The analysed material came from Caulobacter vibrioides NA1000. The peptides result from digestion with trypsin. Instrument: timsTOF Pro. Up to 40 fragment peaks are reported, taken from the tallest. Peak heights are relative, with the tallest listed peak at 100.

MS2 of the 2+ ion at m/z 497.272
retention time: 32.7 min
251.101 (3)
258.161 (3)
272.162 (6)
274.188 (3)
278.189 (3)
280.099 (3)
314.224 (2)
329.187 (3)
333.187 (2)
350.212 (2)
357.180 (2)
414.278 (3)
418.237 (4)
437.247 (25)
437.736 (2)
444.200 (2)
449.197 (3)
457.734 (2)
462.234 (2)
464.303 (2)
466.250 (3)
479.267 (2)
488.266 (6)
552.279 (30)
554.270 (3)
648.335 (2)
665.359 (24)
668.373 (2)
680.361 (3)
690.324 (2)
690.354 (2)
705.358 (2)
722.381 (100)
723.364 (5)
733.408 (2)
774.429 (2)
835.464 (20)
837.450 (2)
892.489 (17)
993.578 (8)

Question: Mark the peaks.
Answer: 274.19 y2 +VR; 437.25 y3 +Y; 552.28 y4 +D; 665.36 y5 +L; 333.19 y5^2; 722.38 y6 +G; 835.46 y7 +L; 418.24 y7^2; 892.49 y8 +G; 272.16 b3 +TGL; 329.19 b4 +G; 648.34 y5-17; 705.36 y6-17; 437.74 y8-18^2; 488.27 p-18^2

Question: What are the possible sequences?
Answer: TGLGLDYVR, 99%

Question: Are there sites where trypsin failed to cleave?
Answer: No site was missed.

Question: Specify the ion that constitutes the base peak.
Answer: The signal at m/z 722.381 is annotated y6: the last 6 residues (GLDYVR), charge 1+.

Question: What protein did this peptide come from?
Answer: Cell shape-determining protein MreC (mreC, B8H610), residues 72 to 80.

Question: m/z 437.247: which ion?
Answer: What appears at m/z 437.247 is y3, namely the last 3 residues (YVR), charge 1+.